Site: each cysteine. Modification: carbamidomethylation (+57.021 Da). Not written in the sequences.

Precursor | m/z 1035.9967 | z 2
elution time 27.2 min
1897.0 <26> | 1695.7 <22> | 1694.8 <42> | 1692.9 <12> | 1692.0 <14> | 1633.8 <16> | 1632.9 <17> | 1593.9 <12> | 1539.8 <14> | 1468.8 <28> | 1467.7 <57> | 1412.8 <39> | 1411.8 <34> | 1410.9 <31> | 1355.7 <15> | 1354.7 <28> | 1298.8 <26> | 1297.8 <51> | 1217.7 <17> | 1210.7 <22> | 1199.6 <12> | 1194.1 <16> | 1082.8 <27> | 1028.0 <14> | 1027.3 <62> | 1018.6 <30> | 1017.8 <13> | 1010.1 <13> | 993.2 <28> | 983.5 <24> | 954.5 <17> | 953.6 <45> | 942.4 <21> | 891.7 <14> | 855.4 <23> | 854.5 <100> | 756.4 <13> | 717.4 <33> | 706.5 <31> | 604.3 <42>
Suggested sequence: GMTNQELSQEVHLNISDR
How sure: 0.99
Fragment matches:
1897.0 <26> = b_17 | 1695.7 <22> = b_15 isotope | 1694.8 <42> = b_15 | 1692.9 <12> = unknown | 1692.0 <14> = unknown | 1633.8 <16> = unknown | 1632.9 <17> = unknown | 1593.9 <12> = unknown | 1539.8 <14> = y_13 | 1468.8 <28> = b_13 isotope | 1467.7 <57> = b_13 | 1412.8 <39> = unknown | 1411.8 <34> = unknown | 1410.9 <31> = y_12 | 1355.7 <15> = b_12 isotope | 1354.7 <28> = b_12 | 1298.8 <26> = y_11 isotope | 1297.8 <51> = y_11 | 1217.7 <17> = b_11 | 1210.7 <22> = y_10 | 1199.6 <12> = b_11-H2O | 1194.1 <16> = unknown | 1082.8 <27> = y_9 | 1028.0 <14> = unknown | 1027.3 <62> = parent-H2O++ | 1018.6 <30> = unknown | 1017.8 <13> = unknown | 1010.1 <13> = unknown | 993.2 <28> = unknown | 983.5 <24> = unknown | 954.5 <17> = y_8 isotope | 953.6 <45> = y_8 | 942.4 <21> = y_16++ | 891.7 <14> = y_15++ or b_16++ | 855.4 <23> = y_7 isotope | 854.5 <100> = y_7 | 756.4 <13> = b_7-H2O | 717.4 <33> = y_6 | 706.5 <31> = unknown | 604.3 <42> = y_5

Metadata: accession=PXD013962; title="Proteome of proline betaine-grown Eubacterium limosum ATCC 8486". Material from Eubacterium limosum was analysed. Sample conditions: strain: ATCC 8486; material: cells; medium: defined medium with 50 mM proline betaine; treatment: growth substrate proline betaine. Digestion enzyme: trypsin. Measurements were performed with Orbitrap Fusion as the instrument. Fragment m/z values are accurate only to about 0.5.